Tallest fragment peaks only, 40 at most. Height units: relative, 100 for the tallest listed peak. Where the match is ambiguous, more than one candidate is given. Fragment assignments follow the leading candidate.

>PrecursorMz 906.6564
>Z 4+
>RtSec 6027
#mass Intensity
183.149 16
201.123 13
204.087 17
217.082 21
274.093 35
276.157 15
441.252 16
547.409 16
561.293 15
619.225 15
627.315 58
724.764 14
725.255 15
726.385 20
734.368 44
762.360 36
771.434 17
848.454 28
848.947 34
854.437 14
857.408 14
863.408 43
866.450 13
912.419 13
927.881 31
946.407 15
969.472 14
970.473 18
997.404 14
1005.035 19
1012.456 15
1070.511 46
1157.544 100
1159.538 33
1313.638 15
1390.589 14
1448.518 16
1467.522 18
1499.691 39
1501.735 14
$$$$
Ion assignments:
- y3, 441.252
- y5, 627.315
- y6, 726.385
- y7, 854.437
- y8, 969.472
- y9, 1070.511
- y10, 1157.544
- y12, 1313.638
- y14, 1499.691
- b2, 217.082
- b6, 619.225
- b14-H2O, 1448.518
- y8 13C, 970.473
Suggested sequence: TDADSESDNSDNNTIFVQGLGEGVSTDQVGEFFK via the M+1 peak
Reliability: 80%
Other contenders: none of these (prob. 20%)
Neutral mass: 3622.596 Da (M+1 peak)

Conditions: The sample was obtained from Homo sapiens. Protein digestion was performed with trypsin. The spectra were recorded with HCD fragmentation.